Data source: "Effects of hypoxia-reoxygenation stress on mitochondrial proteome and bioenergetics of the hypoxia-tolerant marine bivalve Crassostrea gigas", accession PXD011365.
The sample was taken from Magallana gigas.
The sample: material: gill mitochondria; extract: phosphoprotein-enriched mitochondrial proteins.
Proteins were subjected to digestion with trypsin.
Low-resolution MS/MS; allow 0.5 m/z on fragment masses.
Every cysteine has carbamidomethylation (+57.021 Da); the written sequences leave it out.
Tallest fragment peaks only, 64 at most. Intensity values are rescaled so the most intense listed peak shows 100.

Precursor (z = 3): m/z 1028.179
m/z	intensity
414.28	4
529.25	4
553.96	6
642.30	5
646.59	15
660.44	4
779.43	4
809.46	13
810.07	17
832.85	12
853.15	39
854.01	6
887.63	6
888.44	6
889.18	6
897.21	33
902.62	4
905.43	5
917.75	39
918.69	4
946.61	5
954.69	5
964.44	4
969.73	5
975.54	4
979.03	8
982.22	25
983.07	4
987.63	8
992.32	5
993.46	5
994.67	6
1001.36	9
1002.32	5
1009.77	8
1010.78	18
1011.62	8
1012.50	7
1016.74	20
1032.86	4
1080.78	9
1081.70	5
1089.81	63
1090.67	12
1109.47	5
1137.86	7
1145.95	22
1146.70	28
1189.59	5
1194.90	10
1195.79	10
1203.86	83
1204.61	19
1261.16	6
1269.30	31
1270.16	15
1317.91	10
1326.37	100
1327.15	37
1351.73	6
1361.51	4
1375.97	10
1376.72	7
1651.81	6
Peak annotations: 1009.77 [y9]; 553.96 [y10^2 +P]; 646.59 [y12^2 +GQ]; 809.46 [y15^2 +PTQ]; 853.15 [y16^2 +S]; 982.22 [y18^2 +EE]; 1032.86 [y19^2 +T]; 1089.81 [y20^2 +N]; 1145.95 [y21^2 +L]; 1203.86 [y22^2 +D]; 1269.30 [y23^2 +M]; 1326.37 [y24^2 +N]; 1375.97 [y25^2 +V]; 946.61 [y26^3 +S]; 994.67 [y28^3 +GS]; 905.43 [b9]; 832.85 [b16^2]; 1080.78 [y20-H2O^2]; 1194.90 [y22-H2O^2]; 414.28 [b5-H2O]; 1001.36 [b10-H2O]; 1361.51 [b13-NH3]; 917.75 [y17^2 or y25^3]; 1002.32 [b10-H2O M+1]
Ranked matches:
1. TGSSVNMDLNTEESPTQGQPLRNPAAVIR - confident, 99%
Mods: none
Molecular formula: C127H212N40O47S
Order taken from the database: G2-S3, P15-T16, G18-Q19, L21-R29